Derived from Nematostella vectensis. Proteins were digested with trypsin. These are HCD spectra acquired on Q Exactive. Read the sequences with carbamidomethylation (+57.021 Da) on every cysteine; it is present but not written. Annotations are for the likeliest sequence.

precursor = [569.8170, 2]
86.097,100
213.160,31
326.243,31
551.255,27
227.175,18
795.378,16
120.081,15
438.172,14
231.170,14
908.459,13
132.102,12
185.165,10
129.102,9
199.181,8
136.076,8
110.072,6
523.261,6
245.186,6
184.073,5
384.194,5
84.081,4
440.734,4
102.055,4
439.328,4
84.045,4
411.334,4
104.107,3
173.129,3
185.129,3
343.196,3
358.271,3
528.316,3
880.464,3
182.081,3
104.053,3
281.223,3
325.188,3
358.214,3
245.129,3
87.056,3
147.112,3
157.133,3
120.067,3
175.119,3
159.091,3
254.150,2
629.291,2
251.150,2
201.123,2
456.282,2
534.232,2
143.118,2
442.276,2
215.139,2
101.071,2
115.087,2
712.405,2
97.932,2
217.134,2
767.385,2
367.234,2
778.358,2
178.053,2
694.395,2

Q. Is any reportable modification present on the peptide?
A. No.

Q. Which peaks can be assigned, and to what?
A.
132.102  y1
231.170  y2
438.172  b4
551.255  b5
795.378  b7
908.459  b8
213.160  y2-H2O
326.243  y3-H2O
534.232  b5-NH3
87.056  a1
523.261  a5
767.385  a7
880.464  a8
217.134  int(PF-CO)
245.129  int(PF)
251.150  int(HL)
358.214  int(LPF)
86.097  L/I immonium
110.072  H immonium
120.081  F immonium

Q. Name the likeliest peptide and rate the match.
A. NDAHLPFLVL
Probability: 98%

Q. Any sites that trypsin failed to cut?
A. No.

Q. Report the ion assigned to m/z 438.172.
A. The signal at m/z 438.172 is annotated b4: the first 4 residues (NDAH), charge 1+.

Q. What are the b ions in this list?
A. b4, b5, b7 and b8.